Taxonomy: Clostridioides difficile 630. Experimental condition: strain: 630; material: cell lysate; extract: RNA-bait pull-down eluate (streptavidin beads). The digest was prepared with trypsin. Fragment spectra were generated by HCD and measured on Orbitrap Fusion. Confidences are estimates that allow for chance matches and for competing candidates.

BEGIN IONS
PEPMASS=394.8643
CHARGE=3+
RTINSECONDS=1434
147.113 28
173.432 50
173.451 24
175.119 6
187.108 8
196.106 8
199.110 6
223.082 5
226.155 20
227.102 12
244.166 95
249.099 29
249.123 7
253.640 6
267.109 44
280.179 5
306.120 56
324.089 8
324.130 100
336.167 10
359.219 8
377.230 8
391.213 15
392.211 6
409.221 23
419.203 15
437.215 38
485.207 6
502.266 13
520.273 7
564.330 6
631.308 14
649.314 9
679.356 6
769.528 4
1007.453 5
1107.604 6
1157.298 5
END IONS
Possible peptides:
  EHGLPEEFPK (near certain)
Modified residues: none | Mass error: -0.5 ppm | Matched intensity: 70% | Backbone bonds with an ion: 7 of 9 | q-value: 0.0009 | Protein match: Ribonuclease R (rnr, Q185A2) | Position in protein: 217-226 | Species: Clostridioides difficile | Observed mass: 1181.571 Da | Stretches of unproven order: E1-H2, E7-F8
Identified fragments: {"147.113": "y1", "226.155": "y2-H2O", "227.102": "internal-PE", "244.166": "y2", "249.099": "b2-H2O", "267.109": "b2", "306.120": "b3-H2O", "324.130": "b3", "409.221": "a4", "419.203": "b4-H2O", "437.215": "b4", "502.266": "y4-H2O", "520.273": "y4", "631.308": "y5-H2O", "649.314": "y5"}